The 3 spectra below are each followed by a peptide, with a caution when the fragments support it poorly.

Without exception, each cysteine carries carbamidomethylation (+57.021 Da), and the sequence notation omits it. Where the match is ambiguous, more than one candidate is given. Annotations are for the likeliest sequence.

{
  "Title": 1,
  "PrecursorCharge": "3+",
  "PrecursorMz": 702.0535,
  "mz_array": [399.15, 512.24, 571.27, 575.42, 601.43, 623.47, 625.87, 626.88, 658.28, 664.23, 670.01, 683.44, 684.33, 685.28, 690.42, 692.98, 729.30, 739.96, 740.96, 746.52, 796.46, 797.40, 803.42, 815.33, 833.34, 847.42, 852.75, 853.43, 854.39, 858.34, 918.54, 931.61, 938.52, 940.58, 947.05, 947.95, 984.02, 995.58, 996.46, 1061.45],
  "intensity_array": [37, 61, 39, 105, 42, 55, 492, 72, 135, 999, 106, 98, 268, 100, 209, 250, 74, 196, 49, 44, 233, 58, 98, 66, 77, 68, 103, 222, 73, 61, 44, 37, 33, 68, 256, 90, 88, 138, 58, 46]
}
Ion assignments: 571.27 y4, 684.33 y5 +L, 847.42 y6 +Y, 1061.45 y8 +TL, 746.52 y12 2+, 803.42 y13 2+ +I, 940.58 y15 2+ +QF, 984.02 y16 2+ +S, 833.34 b7, 815.33 b7-H2O, 685.28 y5 iso1
Top candidate: HSQFIGYPITLYLEK[Label:2H(4)]ER[Label:13C(6)] 50%; or HSQFLGYPITLYLEK[Label:2H(4)]ER[Label:13C(6)] 50%

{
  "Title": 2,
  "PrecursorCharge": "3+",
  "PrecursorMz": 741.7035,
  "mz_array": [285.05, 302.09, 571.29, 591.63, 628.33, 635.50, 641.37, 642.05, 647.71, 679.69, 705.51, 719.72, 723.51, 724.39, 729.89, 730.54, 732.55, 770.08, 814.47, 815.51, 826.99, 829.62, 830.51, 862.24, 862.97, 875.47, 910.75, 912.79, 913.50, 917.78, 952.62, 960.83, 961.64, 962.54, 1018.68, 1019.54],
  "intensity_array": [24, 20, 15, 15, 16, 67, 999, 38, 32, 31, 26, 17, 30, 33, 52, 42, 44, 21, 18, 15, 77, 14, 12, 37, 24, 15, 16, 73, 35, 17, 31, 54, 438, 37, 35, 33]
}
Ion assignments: 705.51 y11 2+, 770.08 y12 2+ +E, 826.99 y13 2+ +N, 961.64 y16 2+ +PTA, 641.37 y16 3+, 952.62 y16-H2O 2+
Top candidate: WDPTANEDPEWILVEK[Label:2H(4)]DR[Label:13C(6)] 90%
Modifications: a SILAC label on K16 and a heavy SILAC label on R18
Chemical formula: C93[13C]6H141[2H]4N25O33
Mass error: -0.1 ppm
Intensity explained: 64%
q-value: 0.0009

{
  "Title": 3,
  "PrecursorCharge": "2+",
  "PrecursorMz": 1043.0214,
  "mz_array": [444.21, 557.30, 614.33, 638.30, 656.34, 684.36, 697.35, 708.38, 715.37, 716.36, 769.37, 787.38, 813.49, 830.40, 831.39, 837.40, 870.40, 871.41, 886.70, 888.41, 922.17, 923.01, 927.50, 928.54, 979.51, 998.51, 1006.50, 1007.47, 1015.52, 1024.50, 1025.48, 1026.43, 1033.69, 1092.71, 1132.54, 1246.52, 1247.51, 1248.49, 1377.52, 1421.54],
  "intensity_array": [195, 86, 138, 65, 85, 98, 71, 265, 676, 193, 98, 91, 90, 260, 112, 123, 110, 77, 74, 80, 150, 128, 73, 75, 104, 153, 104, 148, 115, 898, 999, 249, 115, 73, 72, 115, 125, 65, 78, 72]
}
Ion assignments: 708.38 y6, 837.40 y7 +E, 1132.54 y9 +YK[Label:2H(4)], 1421.54 y11 +CE, 813.49 y13 2+ +GF, 1377.52 b11
Top candidate: LQAFGFCEYK[Label:2H(4)]EPESTLR[Label:13C(6)] 90%
Modifications: a SILAC label on K10 and a heavy SILAC label on R17
Chemical formula: C87[13C]6H135[2H]4N23O29S
Mass error: +0.0 ppm
Intensity explained: 10%
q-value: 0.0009

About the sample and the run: In terms of species, the sample is from Homo sapiens. The protein sample was treated with trypsin for digestion. Spectra were acquired on LTQ Orbitrap Velos. MS2 resolution: low (0.5 m/z tolerance).